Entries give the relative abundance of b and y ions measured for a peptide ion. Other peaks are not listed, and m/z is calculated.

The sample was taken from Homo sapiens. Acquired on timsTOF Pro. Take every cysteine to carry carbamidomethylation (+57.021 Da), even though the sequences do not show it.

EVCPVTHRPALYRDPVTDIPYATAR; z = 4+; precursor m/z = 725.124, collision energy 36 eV
229.118	36	b2
339.682	27	y6 2+
347.204	33	y3
389.149	37	b3
418.241	27	y4
490.243	19	b8 2+
538.769	12	b9 2+
581.304	41	y5
678.357	100	y6
790.412	22	b13 2+
791.441	32	y7
823.377	28	b7
875.960	29	y15 2+
896.452	12	b15 2+
906.468	10	y8
911.478	11	y16 2+
945.986	39	b16 2+
960.005	24	y17 2+
996.510	14	b17 2+
1007.516	23	y9
1054.023	31	b18 2+
1203.637	6	y11
1206.643	5	y21 2+

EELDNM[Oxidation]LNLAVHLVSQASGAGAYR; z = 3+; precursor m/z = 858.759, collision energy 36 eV
259.092	58	b2
440.717	71	y9 2+
466.241	100	y4
484.233	63	y10 2+
590.309	56	y12 2+
594.299	95	y6
658.839	83	y13 2+
681.331	66	y7
708.373	10	y14 2+
743.892	60	y15 2+
748.282	73	b6
752.369	58	y8
754.874	66	b13 2+
800.434	54	y16 2+
857.455	30	y17 2+
880.427	11	y9
913.997	24	y18 2+
967.459	47	y10
987.515	42	y19 2+
990.988	43	b18 2+
1044.536	62	y20 2+
1066.528	44	y11
1102.050	65	y21 2+
1158.592	52	y22 2+
1316.671	62	y13

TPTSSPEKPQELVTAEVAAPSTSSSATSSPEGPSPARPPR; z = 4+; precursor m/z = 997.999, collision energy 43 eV
272.172	33	y2
300.155	51	b3
347.211	67	y6 2+
387.187	34	b4
474.219	63	b5
591.786	52	b11 2+
648.328	57	b12 2+
697.862	31	b13 2+
700.315	22	b7
748.386	52	b14 2+
783.904	52	b15 2+
797.403	84	y16 2+
828.410	41	b8
848.425	39	b16 2+
897.960	53	b17 2+
933.478	45	b18 2+
934.958	23	y19 2+
968.997	82	b19 2+
1027.001	41	y21 2+
1062.519	64	y22 2+
1098.038	91	y23 2+
1147.572	100	y24 2+
1212.094	44	y25 2+
1247.612	40	y26 2+
1298.136	27	y27 2+
1347.670	56	y28 2+

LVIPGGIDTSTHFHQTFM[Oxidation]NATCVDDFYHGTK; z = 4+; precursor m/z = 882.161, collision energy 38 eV
213.160	100	b2
248.160	52	y2
305.182	27	y3
326.244	48	b3
423.297	16	b4
442.241	52	y4
491.717	33	y8 2+
605.304	21	y5
621.266	29	y10 2+
671.790	34	y11 2+
707.309	61	y12 2+
752.373	33	y6
764.330	34	y13 2+
867.400	7	y7
982.427	45	y8
1081.495	20	y9
1094.465	31	y18 2+
1241.526	25	y10
1342.573	7	y11

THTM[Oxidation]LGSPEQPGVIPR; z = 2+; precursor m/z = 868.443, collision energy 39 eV
239.114	64	b2
272.172	69	y2
340.162	54	b3
385.256	57	y3
484.324	50	y4
487.197	39	b4
541.346	44	y5
600.281	68	b5
638.398	59	y6
657.302	21	b6
744.334	50	b7
766.457	64	y7
895.500	40	y8
992.552	11	y9
1098.488	40	b10
1136.606	100	y11
1249.690	44	y12

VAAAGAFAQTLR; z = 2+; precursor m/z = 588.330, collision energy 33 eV
242.150	11	b3
313.187	26	b4
370.208	19	b5
389.251	9	y3
441.246	21	b6
517.309	24	y4
588.314	31	b7
588.346	67	y5
659.351	12	b8
735.415	84	y6
787.410	8	b9
806.452	30	y7
863.473	100	y8
934.510	48	y9
1005.548	35	y10
1076.585	5	y11